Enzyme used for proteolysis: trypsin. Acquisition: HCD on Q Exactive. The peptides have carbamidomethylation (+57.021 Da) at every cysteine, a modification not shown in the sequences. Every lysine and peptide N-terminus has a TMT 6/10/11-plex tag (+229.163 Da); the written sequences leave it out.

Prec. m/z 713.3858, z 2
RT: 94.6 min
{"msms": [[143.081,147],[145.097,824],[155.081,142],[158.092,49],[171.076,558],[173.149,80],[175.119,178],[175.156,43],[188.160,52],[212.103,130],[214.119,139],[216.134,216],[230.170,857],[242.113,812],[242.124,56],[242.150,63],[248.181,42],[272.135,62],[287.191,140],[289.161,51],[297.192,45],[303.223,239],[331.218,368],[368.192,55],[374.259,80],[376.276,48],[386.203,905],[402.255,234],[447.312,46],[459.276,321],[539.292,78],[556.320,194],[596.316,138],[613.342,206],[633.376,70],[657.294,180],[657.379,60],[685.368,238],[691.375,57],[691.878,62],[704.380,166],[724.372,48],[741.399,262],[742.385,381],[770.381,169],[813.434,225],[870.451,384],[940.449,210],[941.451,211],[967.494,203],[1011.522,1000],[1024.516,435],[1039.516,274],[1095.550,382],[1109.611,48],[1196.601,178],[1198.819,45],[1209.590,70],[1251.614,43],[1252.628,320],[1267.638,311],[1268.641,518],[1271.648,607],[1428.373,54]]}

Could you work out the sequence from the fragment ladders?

The neutral mass calculated from the precursor m/z 713.3858 and charge 2+ is 1424.757 Da.

Take water plus a proton (19.018) as the start and read the y series from the C-terminus:
y1 175.119: +156.101 = R
y? 289.161: +114.042 = a mass that would fit N, or G + G
y? 613.342: +324.181 = unidentified residues
y? 741.399: +128.057 = Q
y? 1095.550: +354.151 = unidentified residues
Delta mass, final y ion to intact peptide (MH+): 330.21 = T with the terminal +229.16

The b-ion series, read from the N-terminus, with a start of 1.007 (one proton):
b1 331.218: +330.211 = T with the terminal +229.16
b2 402.255: +71.037 = A
b3 459.276: +57.021 = G
b5 685.368: +226.092 = a gap, perhaps E + P
b6 813.434: +128.066 = Q
b7 870.451: +57.017 = G
b8 967.494: +97.043 = P
b9 1024.516: +57.022 = G

Between the cleavages of b 1024.516 and y 289.161, by the precursor mass: 113.09 = L/I

Combined: TAG<226.092>QGPGL<114.042>R. These steps give only the mass of each gap. L stands for leucine or isoleucine, which have the same mass.

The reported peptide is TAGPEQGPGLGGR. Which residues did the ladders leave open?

226.092 = PE (calculated 226.095)
114.042 = GG (calculated 114.043)
The peptide's calculated mass is 1424.757 Da.

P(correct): 99%
Peak identities: y1 = 175.119; y3 = 289.161; y7 = 613.342; y8 = 741.399; y12 = 1095.550; b1 = 331.218; b2 = 402.255; b3 = 459.276; b5 = 685.368; b6 = 813.434; b7 = 870.451; b8 = 967.494; b9 = 1024.516; y1-17 = 158.092; y3-17 = 272.135; y6-17 = 539.292; y7-17 = 596.316; y8-17 = 724.372; a1 = 303.223; a2 = 374.259; a5 = 657.379; parent-18(2+) = 704.380; int(GPG) = 212.103; tag ion = 230.170